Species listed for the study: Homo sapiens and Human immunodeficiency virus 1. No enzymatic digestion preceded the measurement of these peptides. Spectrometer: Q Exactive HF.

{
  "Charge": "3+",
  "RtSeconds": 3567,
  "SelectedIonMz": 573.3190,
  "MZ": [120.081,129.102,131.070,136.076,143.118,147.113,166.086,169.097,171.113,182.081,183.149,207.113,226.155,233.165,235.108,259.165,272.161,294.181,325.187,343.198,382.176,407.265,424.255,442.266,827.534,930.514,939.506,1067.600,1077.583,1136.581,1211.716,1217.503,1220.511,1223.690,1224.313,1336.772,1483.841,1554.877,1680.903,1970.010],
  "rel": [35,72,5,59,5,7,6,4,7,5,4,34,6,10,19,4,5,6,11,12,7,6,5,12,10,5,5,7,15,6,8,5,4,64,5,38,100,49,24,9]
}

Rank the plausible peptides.
1. YAFIGVKFRNDLFK (99%)

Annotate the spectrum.
1483.84 → y12
129.10 → y1-H2O
1223.69 → y10
136.08 → imm. Y
1554.88 → y13
1336.77 → y11
120.08 → imm. F
207.11 → a2
235.11 → b2
147.11 → y1
1067.60 → y8
171.11 → int. IG
382.18 → b3
294.18 → y2
407.27 → y3
143.12 → int. IG-CO
939.51 → y7

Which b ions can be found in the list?
b2 and b3.

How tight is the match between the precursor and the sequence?
Theory gives m/z 573.3190; the error is then 0.0 ppm.